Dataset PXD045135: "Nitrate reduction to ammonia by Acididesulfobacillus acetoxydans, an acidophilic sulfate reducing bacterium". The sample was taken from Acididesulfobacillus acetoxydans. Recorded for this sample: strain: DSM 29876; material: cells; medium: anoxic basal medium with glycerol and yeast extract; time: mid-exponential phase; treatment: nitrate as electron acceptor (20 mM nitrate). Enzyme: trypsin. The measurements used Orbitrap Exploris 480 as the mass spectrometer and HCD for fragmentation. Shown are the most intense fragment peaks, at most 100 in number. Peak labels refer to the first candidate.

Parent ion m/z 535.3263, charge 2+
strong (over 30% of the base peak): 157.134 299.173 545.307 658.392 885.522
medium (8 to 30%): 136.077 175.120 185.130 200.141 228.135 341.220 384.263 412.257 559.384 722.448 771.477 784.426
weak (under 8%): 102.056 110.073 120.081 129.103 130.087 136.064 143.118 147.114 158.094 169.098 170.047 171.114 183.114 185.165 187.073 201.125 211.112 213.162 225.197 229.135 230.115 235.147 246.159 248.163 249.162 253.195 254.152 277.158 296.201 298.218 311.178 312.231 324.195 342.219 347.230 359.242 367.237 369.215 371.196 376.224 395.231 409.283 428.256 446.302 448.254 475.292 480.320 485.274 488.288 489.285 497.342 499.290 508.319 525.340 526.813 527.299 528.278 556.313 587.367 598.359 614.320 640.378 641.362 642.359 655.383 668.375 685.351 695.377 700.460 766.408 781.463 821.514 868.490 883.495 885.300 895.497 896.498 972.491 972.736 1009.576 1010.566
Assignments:
- y1 +R, 175.12
- y2 +A, 246.16
- y3 +L, 359.24
- y4 +E, 488.29
- y5 +G, 545.31
- y6 +L, 658.39
- y7 +L, 771.48
- y8 +N, 885.52
- b2 +AL, 185.13
- b3 +N, 299.17
- b4 +L, 412.26
- b5 +L, 525.34
- y1-NH3, 158.09
- y3-NH3, 342.22
- y5-H2O, 527.30
- y5-NH3, 528.28
- y6-H2O, 640.38
- y6-NH3, 641.36
- y8-NH3, 868.49
- b4-NH3, 395.23
- b5-NH3, 508.32
- a2, 157.13
- a4, 384.26
- p-NH3^2+, 526.81
- int(GE), 187.07
- int(LN-CO), 200.14
- int(LN), 228.14
- int(LNL), 341.22
- int(GELA), 371.20
- Imm-E, 102.06
Ranked matches: {"ALNLLGELAR": 0.99}
Monoisotopic mass: 1068.6291 Da
Error: +8.3 ppm
Protein: Methionine biosynthesis MetW (DEACI_0197, A0A8S0WVG6)
Position in protein: 111-120
Protein's organism: Acididesulfobacillus acetoxydans
Observed mass: 1068.638 Da
Probably mixed in: GLKAEVGEVYLVVTK (3+), giving y1 147.11, b2 171.11, y2 248.16, y3 347.23, y4 446.30, b5 499.29, y5 559.38, b6 598.36, b7 655.38, y6 722.45, b8 784.43, y7 821.51, b9 883.50